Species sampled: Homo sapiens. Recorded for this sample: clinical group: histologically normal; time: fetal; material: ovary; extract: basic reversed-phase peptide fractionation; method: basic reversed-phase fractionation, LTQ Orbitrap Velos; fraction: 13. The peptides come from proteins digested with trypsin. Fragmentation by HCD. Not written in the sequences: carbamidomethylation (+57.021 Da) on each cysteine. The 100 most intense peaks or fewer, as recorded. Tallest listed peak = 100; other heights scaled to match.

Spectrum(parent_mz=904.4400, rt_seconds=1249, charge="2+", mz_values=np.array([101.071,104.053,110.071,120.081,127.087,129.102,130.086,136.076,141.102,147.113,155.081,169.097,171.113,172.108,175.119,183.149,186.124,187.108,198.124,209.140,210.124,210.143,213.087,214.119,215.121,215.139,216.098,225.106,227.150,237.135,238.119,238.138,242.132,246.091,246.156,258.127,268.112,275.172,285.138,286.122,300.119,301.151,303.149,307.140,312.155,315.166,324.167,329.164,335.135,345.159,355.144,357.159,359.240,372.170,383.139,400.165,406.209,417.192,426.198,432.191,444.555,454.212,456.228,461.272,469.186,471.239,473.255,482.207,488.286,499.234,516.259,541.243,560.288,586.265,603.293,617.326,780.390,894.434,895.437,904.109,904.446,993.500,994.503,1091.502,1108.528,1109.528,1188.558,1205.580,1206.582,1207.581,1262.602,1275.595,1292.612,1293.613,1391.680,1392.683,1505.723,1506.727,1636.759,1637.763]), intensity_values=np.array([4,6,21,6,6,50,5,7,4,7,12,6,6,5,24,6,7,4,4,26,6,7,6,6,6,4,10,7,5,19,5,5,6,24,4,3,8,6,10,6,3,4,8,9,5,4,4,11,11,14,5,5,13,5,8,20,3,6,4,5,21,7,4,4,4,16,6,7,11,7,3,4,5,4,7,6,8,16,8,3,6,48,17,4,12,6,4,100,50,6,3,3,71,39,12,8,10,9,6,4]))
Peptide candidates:
  [Carbamyl]-KMNVSPDVNYEELAR [0.99]
Modifications: carbamylation on the N-terminus
Elemental formula: C76H122N22O27S
Calculated monoisotopic mass: 1806.8570 Da
Precursor mass error: +4.6 ppm
Source protein: 26S proteasome regulatory subunit 6A (PSMC3, P17980)
Residues: 372-386
Protein's organism: Homo sapiens
Order taken from the database: none
Peak assignments:
imm. M	104.053
imm. Y	136.076
int. VS-H2O	169.097
b1	172.108
y1	175.119
int. NV-CO	186.124
int. VS	187.108
int. PD	213.087
int. NV	214.119
int. MN	246.091
y2	246.156
b2-H2O	285.138
b2-NH3	286.122
int. SPD	300.119
int. NVS	301.151
b2	303.149
int. PDV	312.155
int. MNV	345.159
y3	359.240
b3-NH3	400.165
b3	417.192
int. PDVN	426.198
int. MNVS	432.191
y4	488.286
b4-NH3	499.234
b4	516.259
b5-NH3	586.265
b5	603.293
y5	617.326
y6	780.390
y7	894.434
y7 isotope	895.437
y8	993.500
y8 isotope	994.503
y9-NH3	1091.502
y9	1108.528
y9 isotope	1109.528
y10-NH3	1188.558
y10	1205.580
y10 isotope	1206.582
y10 2nd isotope	1207.581
y11-NH3	1275.595
y11	1292.612
y11 isotope	1293.613
y12	1391.680
y12 isotope	1392.683
y13	1505.723
y13 isotope	1506.727
y14	1636.759
y14 isotope	1637.763